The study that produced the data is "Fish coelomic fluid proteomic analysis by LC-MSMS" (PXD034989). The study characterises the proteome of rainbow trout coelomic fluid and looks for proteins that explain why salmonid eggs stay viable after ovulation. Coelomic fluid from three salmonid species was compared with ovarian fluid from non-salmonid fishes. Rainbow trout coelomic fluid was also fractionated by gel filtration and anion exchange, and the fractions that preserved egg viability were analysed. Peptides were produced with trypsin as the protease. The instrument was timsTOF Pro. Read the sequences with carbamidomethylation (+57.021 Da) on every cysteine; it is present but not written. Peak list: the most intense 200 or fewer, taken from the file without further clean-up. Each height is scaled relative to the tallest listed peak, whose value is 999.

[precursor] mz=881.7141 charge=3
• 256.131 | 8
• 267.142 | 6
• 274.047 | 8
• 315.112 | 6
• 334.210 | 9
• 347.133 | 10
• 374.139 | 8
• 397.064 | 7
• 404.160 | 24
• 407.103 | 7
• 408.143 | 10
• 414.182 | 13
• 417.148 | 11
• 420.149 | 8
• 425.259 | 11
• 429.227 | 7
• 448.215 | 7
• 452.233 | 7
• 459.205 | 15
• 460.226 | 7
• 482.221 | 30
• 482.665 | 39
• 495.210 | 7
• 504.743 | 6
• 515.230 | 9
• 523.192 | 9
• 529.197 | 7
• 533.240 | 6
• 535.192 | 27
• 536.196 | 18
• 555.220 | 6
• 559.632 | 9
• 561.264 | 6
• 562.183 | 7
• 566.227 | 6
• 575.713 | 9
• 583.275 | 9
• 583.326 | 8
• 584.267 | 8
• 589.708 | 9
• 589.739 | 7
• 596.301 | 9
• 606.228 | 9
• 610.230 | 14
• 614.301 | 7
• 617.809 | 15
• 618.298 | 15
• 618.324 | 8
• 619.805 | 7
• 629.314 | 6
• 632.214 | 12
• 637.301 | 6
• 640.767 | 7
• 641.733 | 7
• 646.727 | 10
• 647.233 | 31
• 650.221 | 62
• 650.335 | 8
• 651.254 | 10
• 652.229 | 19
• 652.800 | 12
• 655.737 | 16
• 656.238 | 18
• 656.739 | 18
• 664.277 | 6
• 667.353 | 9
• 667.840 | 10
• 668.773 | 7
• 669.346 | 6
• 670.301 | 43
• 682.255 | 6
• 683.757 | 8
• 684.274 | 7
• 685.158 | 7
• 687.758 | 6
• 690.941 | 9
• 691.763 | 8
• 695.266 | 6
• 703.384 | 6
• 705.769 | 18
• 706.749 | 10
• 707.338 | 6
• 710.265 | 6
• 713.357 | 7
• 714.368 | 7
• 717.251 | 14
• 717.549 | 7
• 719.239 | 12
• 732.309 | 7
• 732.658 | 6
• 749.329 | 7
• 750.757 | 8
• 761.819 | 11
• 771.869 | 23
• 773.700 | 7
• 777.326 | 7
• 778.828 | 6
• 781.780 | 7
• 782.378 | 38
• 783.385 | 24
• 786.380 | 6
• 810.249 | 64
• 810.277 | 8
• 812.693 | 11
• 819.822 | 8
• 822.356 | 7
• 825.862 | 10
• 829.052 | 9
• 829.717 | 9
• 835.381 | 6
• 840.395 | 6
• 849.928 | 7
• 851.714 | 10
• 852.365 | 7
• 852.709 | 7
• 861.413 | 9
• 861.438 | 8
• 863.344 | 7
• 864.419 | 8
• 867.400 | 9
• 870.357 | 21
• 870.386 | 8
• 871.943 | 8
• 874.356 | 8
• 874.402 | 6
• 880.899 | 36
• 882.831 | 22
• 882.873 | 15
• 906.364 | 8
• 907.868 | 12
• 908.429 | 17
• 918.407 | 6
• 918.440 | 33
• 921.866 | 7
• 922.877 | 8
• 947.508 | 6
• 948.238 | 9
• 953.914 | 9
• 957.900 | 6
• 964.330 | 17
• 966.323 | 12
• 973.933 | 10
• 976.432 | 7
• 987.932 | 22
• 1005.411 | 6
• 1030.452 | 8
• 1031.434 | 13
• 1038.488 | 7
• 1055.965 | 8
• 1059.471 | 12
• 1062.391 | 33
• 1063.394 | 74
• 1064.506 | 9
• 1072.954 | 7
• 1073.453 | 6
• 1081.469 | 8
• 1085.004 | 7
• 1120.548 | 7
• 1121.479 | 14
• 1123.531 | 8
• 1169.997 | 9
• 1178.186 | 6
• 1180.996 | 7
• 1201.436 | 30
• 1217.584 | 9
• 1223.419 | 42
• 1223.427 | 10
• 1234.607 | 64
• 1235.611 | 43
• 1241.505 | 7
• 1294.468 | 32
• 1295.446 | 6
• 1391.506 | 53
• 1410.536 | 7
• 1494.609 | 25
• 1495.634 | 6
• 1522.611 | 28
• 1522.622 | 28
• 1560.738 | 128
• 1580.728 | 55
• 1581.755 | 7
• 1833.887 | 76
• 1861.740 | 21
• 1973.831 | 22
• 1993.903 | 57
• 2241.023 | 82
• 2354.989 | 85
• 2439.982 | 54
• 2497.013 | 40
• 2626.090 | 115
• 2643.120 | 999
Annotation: 482.22 -> y4+; 583.28 -> y5+; 670.30 -> y6+; 1064.51 -> y10+; 561.26 -> y11++; 1234.61 -> y12+; 617.81 -> y12++; 1580.73 -> y15+; 840.40 -> y16++; 1833.89 -> y18+; 1993.90 -> y19+; 2354.99 -> y22+; 404.16 -> b3+; 535.19 -> b4+; 650.22 -> b5+; 810.25 -> b6+; 964.33 -> b8+; 482.67 -> b8++; 1063.39 -> b9+; 1223.42 -> b10+; 655.74 -> b11++; 1522.61 -> b13+; 761.82 -> b13++; 1973.83 -> b18+; 1081.47 -> b20++; 2439.98 -> b22+; 2497.01 -> b23+; 1217.58 -> y12-NH3+; 908.43 -> y18-H2O++; 632.21 -> b5-H2O+; 523.19 -> b9-H2O++; 646.73 -> b11-H2O++; 647.23 -> b11-NH3++; 1391.51 -> b12-H2O+; 921.87 -> b17-H2O++; 1072.95 -> b20-NH3++; 1494.61 -> a13+; 2643.12 -> prec+; 315.11 -> internal-CPG; 407.10 -> internal-MDC; 414.18 -> internal-CPGV; 536.20 -> b4+ 13C; 656.24 -> b11++ 13C; 656.74 -> b11++ 13C2; 1073.45 -> b20-NH3++ 13C; 1235.61 -> y12+ 13C
Likeliest peptide: CKDMDCPGVCSVLGGSHISTYDGK - very high, 99%
PTMs: only the fixed ones
Monoisotopic mass: 2642.1233 Da
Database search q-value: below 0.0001
Residues whose order the peaks leave open: C1-K2, P7-G8, G15-I18, Y21-D22